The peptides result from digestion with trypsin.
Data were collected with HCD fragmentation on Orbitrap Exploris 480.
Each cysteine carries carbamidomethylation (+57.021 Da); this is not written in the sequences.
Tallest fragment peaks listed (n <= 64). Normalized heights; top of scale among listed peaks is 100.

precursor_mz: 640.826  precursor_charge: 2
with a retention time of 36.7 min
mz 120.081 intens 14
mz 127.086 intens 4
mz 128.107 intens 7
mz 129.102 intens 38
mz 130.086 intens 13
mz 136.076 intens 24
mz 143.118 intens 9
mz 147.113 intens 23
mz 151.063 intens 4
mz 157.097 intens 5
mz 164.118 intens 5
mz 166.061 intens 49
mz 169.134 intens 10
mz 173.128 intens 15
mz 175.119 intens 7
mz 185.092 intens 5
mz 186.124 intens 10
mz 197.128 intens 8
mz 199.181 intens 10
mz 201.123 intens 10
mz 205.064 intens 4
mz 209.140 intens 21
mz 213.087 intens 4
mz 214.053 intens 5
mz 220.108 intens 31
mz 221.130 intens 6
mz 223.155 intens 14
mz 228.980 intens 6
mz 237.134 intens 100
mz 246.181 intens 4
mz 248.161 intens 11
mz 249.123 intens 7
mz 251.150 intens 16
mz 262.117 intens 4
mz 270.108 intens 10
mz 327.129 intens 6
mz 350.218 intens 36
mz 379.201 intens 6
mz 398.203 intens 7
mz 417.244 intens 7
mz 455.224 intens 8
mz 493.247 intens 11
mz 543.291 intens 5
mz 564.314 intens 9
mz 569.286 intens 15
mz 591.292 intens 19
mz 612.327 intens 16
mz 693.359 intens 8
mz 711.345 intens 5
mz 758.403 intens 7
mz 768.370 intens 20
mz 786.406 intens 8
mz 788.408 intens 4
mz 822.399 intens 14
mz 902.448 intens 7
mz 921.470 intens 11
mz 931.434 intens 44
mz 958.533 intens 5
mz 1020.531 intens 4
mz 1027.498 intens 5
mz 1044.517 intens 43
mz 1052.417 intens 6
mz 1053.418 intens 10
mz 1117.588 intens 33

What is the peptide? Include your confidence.
VHLYGAFNMTK - near certain, 99%

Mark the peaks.
120.08 = immonium F, 129.10 = y1-H2O, 130.09 = y1-NH3, 136.08 = immonium Y, 147.11 = y1, 209.14 = a2, 223.16 = HL-CO internal, 237.13 = b2, 248.16 = y2, 251.15 = HL internal, 262.12 = FN internal, 350.22 = b3, 379.20 = y3, 493.25 = y4, 591.29 = y10++, 711.35 = y6, 768.37 = y7, 788.41 = b7, 902.45 = b8, 931.43 = y8, 1027.50 = y9-NH3, 1044.52 = y9

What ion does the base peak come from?
m/z 237.134 is assigned as b2, that is, the first 2 residues (VH), charge 1+.

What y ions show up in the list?
y1, y2, y3, y4, y6, y7, y8, y9 and y10.

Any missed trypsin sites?
Zero.

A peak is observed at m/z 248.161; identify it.
For m/z 248.161, the assignment is y2: the last 2 residues (TK), charge 1+.